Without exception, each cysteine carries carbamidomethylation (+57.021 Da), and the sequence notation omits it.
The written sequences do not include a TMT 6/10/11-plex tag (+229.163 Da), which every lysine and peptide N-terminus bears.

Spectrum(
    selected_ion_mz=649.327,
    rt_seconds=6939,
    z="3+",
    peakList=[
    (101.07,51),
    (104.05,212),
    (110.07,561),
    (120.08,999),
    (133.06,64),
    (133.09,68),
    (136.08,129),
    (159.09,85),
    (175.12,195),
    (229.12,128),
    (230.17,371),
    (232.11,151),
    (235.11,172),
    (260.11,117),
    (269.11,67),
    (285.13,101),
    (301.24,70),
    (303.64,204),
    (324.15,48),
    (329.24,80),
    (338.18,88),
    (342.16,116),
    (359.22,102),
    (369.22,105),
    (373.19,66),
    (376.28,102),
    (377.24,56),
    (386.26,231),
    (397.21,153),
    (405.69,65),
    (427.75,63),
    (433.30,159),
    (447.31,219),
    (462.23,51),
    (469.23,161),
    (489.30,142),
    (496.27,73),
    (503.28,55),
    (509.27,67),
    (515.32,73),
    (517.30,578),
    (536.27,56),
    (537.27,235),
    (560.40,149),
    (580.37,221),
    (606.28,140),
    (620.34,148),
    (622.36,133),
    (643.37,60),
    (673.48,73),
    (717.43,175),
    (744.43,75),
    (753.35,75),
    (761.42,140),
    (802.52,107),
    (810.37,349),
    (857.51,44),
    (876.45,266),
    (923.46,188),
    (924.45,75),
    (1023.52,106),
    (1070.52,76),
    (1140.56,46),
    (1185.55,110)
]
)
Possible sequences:
1. VGMMLN(+0.98)FLGFHMYR 0.99
Modifications: deamidation on N6; Molecular formula: C87[13C]4H137N20[15N]O20S3; Calculated mass: 1944.9615 Da; Matched intensity: 62%
Interpreted peaks: immonium M = 104.05, immonium H = 110.07, immonium F = 120.08, immonium Y = 136.08, y1 = 175.12, internal-LN(+0.98) = 229.12, tag ion = 230.17, internal-HM = 269.11, internal-FH = 285.13, a1 = 301.24, y4++ = 303.64, b1 = 329.24, y2 = 338.18, internal-GFH = 342.16, b2 = 386.26, y6++ = 405.69, y7++ = 462.23, y3 = 469.23, a3 = 489.30, b3 = 517.30, y4 = 606.28, y5 = 753.35, b5 = 761.42, y6 = 810.37, b6 = 876.45, y7 = 923.46, b7 = 1023.52, y8 = 1070.52, y9 = 1185.55

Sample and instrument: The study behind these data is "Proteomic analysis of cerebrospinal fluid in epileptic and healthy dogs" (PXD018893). Sample origin: Canis lupus familiaris. Cerebrospinal fluid proteomes of healthy dogs, dogs with idiopathic epilepsy with or without antiepileptic medication, and dogs with seizures due to structural brain abnormalities were compared. Individual samples were TMT-labelled and multiplexed with a pooled internal standard. Digestion of the proteins employed trypsin. Instrument = Q Exactive Plus.